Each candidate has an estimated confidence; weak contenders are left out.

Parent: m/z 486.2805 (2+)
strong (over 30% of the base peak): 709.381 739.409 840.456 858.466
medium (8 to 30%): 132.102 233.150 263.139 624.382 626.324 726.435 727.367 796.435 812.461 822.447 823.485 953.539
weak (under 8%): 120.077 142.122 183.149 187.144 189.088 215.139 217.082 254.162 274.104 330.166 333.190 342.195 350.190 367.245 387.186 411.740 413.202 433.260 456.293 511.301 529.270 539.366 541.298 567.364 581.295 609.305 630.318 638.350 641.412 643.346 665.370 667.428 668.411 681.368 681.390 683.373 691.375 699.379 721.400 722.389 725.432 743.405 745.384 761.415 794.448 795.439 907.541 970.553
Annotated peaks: y1 at 132.102 | y2 at 233.150 | y7 at 761.415 | y8 at 858.466 | b3 at 367.245 | b5 at 567.364 | b6 at 624.382 | b7 at 739.409 | b8 at 840.456 | y2-H2O at 215.139 | y3-H2O at 330.166 | y4-H2O at 387.186 | y7-H2O at 743.405 | b7-H2O at 721.400 | b7-NH3 at 722.389 | b8-H2O at 822.447 | a2 at 183.149 | a5 at 539.366 | a8 at 812.461 | int. DT-CO at 189.088 | int. DT at 217.082 | int. PR at 254.162 | int. GDT at 274.104 | int. PRSLG at 511.301 | int. PRSLGD at 626.324
Candidate: IPRSLGDTL (confidence 0.99)
Molecular formula: C42H74N12O14
Theoretical neutral mass: 970.5447 Da
Intensity explained: 63%
Bonds covered: 7 of 8
Protein match: Methylcytosine dioxygenase TET3 (TET3, O43151)
Location: 931-939
Species: Homo sapiens
Precursor neutral mass: 970.546 Da
Order not fixed by the main ion series: S4-L5

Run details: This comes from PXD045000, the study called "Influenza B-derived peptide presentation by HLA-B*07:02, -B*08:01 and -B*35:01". Source species: Homo sapiens. Sample details: strain: C1R.B*07:02; material: B-lymphoblastoid cells; genotype: transfected with HLA-B*07:02; treatment: uninfected; extract: HLA class I peptides immunopurified with W6/32 antibody; fraction: pool 6. The peptides went into the measurement without being digested by a protease. Mass spectrometer: Q Exactive.